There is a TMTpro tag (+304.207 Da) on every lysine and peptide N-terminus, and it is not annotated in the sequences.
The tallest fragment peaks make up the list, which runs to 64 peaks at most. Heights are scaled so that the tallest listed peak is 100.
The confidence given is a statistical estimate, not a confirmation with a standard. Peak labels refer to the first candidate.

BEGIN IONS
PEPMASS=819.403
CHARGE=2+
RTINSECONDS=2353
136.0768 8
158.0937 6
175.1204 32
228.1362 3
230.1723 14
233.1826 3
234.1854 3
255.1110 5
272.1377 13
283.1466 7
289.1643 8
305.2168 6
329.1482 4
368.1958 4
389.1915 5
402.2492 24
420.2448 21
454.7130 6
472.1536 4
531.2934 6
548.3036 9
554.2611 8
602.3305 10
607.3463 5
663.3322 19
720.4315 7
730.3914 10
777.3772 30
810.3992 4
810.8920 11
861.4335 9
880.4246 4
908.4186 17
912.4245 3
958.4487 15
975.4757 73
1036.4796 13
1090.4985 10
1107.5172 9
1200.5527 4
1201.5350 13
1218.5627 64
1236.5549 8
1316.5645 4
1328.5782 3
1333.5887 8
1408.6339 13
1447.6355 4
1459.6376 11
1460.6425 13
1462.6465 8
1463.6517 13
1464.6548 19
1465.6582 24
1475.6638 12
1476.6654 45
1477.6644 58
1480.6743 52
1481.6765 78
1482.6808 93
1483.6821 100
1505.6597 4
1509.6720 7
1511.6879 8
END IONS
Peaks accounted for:
175.1204 → y1 +R
289.1643 → y2 +N
402.2492 → y3 +L
531.2934 → y4 +E
602.3305 → y5 +A
730.3914 → y6 +Q
861.4335 → y7 +M
975.4757 → y8 +N
1090.4985 → y9 +D
1218.5627 → y10 +Q
420.2448 → b1 +D
548.3036 → b2 +Q
663.3322 → b3 +D
777.3772 → b4 +N
908.4186 → b5 +M
1036.4796 → b6 +Q
1107.5172 → b7 +A
1236.5549 → b8 +E
158.0937 → y1-NH3
272.1377 → y2-NH3
958.4487 → y8-NH3
1200.5527 → y10-H2O
1201.5350 → y10-NH3
880.4246 → a5
810.3992 → parent-H2O(2+)
810.8920 → parent-NH3(2+)
228.1362 → internal LN
329.1482 → internal QAE
305.2168 → intact tag
First choice: DQDNMQAELNR, 0.99
Modifications: only the fixed ones; Formula: C59[13C]7H109N19[15N]2O25S; Explained intensity: 41%; Bonds covered: 10 of 10; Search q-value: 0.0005; Source protein: Kinesin-1 heavy chain (Kif5b, Q61768); Residues: 466-476; Measured neutral mass: 1636.791 Da; Order not shown by the fragments: none

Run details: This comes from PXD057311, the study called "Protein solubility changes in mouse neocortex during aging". Biological source: Mus musculus. Sample details: run type: fraction series; material: neocortex; fraction: basic pH fraction 20. Cleaved with trypsin. Acquisition: HCD on Orbitrap Exploris 480.